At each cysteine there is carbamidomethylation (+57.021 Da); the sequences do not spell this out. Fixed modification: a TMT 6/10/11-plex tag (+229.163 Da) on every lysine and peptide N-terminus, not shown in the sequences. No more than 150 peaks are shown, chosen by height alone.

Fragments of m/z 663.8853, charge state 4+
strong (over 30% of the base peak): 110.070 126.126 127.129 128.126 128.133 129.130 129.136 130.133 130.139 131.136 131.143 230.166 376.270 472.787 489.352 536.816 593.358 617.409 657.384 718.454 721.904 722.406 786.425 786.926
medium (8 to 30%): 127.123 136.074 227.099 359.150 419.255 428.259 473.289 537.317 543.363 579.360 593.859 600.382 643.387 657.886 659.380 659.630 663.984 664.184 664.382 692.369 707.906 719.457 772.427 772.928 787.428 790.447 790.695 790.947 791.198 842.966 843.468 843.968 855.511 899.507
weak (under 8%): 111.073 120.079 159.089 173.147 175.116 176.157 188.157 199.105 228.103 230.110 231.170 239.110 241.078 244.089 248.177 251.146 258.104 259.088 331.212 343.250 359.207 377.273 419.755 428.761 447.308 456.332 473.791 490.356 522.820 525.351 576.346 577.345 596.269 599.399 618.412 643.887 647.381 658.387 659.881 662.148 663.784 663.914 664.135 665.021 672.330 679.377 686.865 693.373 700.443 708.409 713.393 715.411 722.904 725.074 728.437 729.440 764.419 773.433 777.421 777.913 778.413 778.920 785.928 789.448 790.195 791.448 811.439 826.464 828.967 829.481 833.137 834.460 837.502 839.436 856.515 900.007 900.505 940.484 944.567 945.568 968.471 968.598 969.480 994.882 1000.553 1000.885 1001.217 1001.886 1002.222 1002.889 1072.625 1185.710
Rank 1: EKIDQLQEELLHTQLK
Reliability: secure, 99%
Modified residues: only the fixed ones; Monoisotopic mass: 2651.5467 Da; Explained intensity: 77%; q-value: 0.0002; Neutral mass: 2651.512 Da
Matched peaks: 110.070 = immonium H, 111.073 = immonium H isotope, 126.126 = tag reporter, 127.123 = tag reporter, 127.129 = tag reporter, 128.126 = tag reporter, 128.133 = tag reporter, 129.130 = tag reporter, 129.136 = tag reporter, 130.133 = tag reporter, 130.139 = tag reporter, 131.136 = tag reporter, 131.143 = tag reporter, 230.110 = internal TQ, 230.166 = whole tag, 231.170 = whole tag isotope, 239.110 = internal HT, 241.078 = internal EE-H2O, 244.089 = internal DQ, 251.146 = internal LH, 258.104 = internal QE, 259.088 = internal EE, 331.212 = a1, 359.207 = b1, 376.270 = y1, 377.273 = y1 isotope, 419.255 = y5-H2O++, 419.755 = y5-H2O++ isotope, 428.259 = y5++, 428.761 = y5++ isotope, 472.787 = b4++, 473.289 = b4++ isotope, 473.791 = b4++ 2nd isotope, 489.352 = y2, 490.356 = y2 isotope, 536.816 = b5++, 537.317 = b5++ isotope, 593.358 = b6++, 593.859 = b6++ isotope, 599.399 = y3-H2O, 600.382 = y3-NH3, 617.409 = y3, 618.412 = y3 isotope, 657.384 = b7++, 657.886 = b7++ isotope, 658.387 = b7++ 2nd isotope, 659.380 = precursor-H2O++++, 659.630 = precursor-NH3++++, 659.881 = precursor-NH3++++ isotope, 679.377 = b13+++, 700.443 = y4-H2O, 713.393 = b8-NH3++, 718.454 = y4, 719.457 = y4 isotope, 721.904 = b8++, 722.406 = b8++ isotope, 722.904 = b8++ 2nd isotope, 777.421 = b9-H2O++, 777.913 = b9-NH3++, 778.413 = b9-NH3++ isotope, 778.920 = b9-NH3++ 2nd isotope, 786.425 = b9++, 786.926 = b9++ isotope, 787.428 = b9++ 2nd isotope, 834.460 = b10-NH3++, 837.502 = y5-H2O, 842.966 = b10++, 843.468 = b10++ isotope, 843.968 = b10++ 2nd isotope, 855.511 = y5, 856.515 = y5 isotope, 899.507 = b11++, 900.007 = b11++ isotope, 900.505 = b11++ 2nd isotope, 944.567 = b4, 945.568 = b4 isotope, 968.598 = y6, 1072.625 = b5, 1185.710 = b6

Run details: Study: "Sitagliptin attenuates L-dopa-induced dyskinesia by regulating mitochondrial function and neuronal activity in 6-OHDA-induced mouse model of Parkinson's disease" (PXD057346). The material is from Mus musculus. The digesting enzyme was trypsin. Mass spectrometer Orbitrap Exploris 240, fragmentation HCD.